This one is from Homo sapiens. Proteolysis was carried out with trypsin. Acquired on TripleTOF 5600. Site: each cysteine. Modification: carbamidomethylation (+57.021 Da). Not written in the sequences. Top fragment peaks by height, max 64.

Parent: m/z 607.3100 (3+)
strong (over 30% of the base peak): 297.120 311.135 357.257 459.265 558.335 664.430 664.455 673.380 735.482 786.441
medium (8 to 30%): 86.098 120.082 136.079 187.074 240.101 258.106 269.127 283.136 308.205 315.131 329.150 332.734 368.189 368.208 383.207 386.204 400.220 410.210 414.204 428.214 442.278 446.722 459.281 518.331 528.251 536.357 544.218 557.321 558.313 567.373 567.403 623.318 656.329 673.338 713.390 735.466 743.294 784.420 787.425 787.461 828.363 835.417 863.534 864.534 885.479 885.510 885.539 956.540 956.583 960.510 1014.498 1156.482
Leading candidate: EGGAVGGQDGEQAPPLPIK
Reliability: 0.90
Elemental formula: C78H126N22O28
Calculated mass: 1818.9112 Da
Mass error: -1.7 ppm
Matched intensity: 29%
Organism: Homo sapiens
Measured neutral mass: 1818.908 Da
Order not shown by the fragments: E1-G2, G3-A4, Q8-G10, P14-L16, P17-K19
Fragment annotation: 86.098 (imm L/I), 187.074 (b2), 297.120 (b4-H2O), 311.135 (internal EQA-H2O), 315.131 (b4), 329.150 (internal EQA), 357.257 (y3), 386.204 (a5), 414.204 (b5), 528.251 (b7), 664.430 (y6), 735.482 (y7), 828.363 (b10), 863.534 (y8), 1156.482 (b13)